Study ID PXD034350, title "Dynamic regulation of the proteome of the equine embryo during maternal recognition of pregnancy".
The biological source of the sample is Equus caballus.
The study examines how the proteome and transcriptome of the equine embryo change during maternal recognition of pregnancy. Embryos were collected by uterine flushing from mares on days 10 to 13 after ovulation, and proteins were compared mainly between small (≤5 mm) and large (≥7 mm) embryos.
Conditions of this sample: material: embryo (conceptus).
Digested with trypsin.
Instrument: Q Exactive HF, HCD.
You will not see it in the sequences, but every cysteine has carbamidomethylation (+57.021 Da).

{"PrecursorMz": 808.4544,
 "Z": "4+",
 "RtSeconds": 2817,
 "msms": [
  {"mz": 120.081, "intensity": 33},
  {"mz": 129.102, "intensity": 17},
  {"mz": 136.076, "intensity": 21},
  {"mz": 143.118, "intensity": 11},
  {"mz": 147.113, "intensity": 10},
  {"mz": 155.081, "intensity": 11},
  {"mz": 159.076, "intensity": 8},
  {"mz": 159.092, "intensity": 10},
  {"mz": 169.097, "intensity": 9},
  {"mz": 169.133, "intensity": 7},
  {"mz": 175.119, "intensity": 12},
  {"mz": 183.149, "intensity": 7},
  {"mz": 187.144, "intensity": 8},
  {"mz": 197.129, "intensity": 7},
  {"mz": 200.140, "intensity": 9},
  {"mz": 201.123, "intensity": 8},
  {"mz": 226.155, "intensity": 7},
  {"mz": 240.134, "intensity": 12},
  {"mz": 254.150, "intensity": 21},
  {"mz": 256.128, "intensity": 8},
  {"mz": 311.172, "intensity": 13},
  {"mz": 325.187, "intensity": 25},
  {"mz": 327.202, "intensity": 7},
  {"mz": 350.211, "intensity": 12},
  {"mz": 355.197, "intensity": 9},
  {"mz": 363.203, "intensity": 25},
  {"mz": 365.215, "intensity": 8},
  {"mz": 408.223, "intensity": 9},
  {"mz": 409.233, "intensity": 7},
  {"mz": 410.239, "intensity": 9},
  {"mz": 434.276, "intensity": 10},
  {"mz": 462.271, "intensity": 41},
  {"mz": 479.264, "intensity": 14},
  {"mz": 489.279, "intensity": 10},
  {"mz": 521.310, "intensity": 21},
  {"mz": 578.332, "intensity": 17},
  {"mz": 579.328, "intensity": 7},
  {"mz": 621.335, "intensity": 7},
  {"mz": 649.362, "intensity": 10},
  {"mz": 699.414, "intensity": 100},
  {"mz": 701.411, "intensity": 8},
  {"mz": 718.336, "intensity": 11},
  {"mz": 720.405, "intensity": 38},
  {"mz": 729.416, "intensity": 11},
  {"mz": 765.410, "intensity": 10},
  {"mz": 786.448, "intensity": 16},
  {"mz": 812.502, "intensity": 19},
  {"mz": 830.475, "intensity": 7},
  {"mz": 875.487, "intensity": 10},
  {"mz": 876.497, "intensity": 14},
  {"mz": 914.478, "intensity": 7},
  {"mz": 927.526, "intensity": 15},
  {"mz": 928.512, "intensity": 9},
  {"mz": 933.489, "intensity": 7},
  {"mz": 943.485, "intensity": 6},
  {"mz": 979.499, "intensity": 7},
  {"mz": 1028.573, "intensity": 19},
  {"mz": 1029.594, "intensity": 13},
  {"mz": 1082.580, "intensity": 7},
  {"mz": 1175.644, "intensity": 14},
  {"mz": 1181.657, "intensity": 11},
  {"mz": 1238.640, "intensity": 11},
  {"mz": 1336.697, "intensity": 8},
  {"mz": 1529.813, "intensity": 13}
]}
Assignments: 175.119 y1, 489.279 y4, 699.414 y6, 350.211 y6^2, 812.502 y7, 927.526 y8, 1028.573 y9, 1175.644 y10, 1529.813 y14, 765.410 y14^2, 240.134 b3, 311.172 b4, 408.223 b5, 479.264 b6, 621.335 b8, 720.405 b9, 1181.657 b14, 579.328 y10-18^2, 155.081 internal-PG, 159.076 internal-TG, 169.097 internal-AP, 169.133 internal-VP-28, 197.129 internal-VP, 201.123 internal-IS, 254.150 internal-VPG, 256.128 internal-PTG, 325.187 internal-AVPG, 355.197 internal-VPTG, 363.203 internal-PPPA, 365.215 internal-AVPP, 410.239 internal-PAAAV, 462.271 internal-PPPAV, 521.310 internal-PAVPGV, 120.081 F immonium
Top hit: AAPAPAAAVPPPAVPGVAPVPTGVFTDIPISNIR (confidence 90%)
Elemental formula: C150H240N38O41
Calculated monoisotopic mass: 3229.7863 Da
Precursor error: +0.7 ppm
Intensity explained: 66%
Cleavages seen: 15 of 33
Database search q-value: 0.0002